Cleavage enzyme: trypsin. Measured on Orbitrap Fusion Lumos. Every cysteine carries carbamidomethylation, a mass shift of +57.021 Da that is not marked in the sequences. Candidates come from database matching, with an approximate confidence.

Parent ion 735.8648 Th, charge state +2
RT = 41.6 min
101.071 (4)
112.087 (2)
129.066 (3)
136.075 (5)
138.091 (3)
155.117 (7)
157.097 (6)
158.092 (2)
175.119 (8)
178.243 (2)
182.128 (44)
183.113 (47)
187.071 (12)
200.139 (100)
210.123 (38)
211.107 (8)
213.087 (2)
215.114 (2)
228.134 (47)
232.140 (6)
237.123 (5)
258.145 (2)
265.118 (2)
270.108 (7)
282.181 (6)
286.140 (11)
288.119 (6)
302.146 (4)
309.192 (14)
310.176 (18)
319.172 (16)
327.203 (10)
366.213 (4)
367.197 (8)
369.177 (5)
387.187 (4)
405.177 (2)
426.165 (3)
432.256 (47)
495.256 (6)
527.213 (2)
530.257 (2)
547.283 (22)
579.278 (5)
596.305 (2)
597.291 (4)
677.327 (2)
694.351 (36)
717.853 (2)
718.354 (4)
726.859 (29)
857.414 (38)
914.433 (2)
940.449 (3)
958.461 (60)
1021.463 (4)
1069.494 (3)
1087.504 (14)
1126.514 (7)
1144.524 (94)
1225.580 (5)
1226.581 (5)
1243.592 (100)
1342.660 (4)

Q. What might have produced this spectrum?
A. QVVGETYFDLSGR 99%

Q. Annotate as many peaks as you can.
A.
- 175.119: y1
- 232.140: y2
- 319.172: y3
- 432.256: y4
- 547.283: y5
- 694.351: y6
- 857.414: y7
- 958.461: y8
- 1087.504: y9
- 1144.524: y10
- 1243.592: y11
- 1342.660: y12
- 228.134: b2
- 327.203: b3
- 158.092: y1-NH3
- 215.114: y2-NH3
- 302.146: y3-NH3
- 530.257: y5-NH3
- 677.327: y6-NH3
- 940.449: y8-H2O
- 1069.494: y9-H2O
- 1126.514: y10-H2O
- 1225.580: y11-H2O
- 210.123: b2-H2O
- 211.107: b2-NH3
- 309.192: b3-H2O
- 310.176: b3-NH3
- 366.213: b4-H2O
- 367.197: b4-NH3
- 495.256: b5-H2O
- 596.305: b6-H2O
- 597.291: b6-NH3
- 1021.463: b9-H2O
- 101.071: a1
- 200.139: a2
- 726.859: parent-H2O++
- 157.097: VG internal
- 187.071: GE internal
- 237.123: TY-CO internal
- 258.145: LSG internal
- 265.118: TY internal
- 270.108: GET-H2O internal
- 286.140: VGE internal
- 288.119: GET internal
- 387.187: VGET internal
- 426.165: YFD internal
- 527.213: TYFD internal
- 112.087: Imm-R-NH3
- 136.075: Imm-Y
- 1226.581: y11-H2O 13C

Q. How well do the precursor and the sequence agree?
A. Compared with the calculated m/z (735.8648), the error amounts to 0.0 ppm.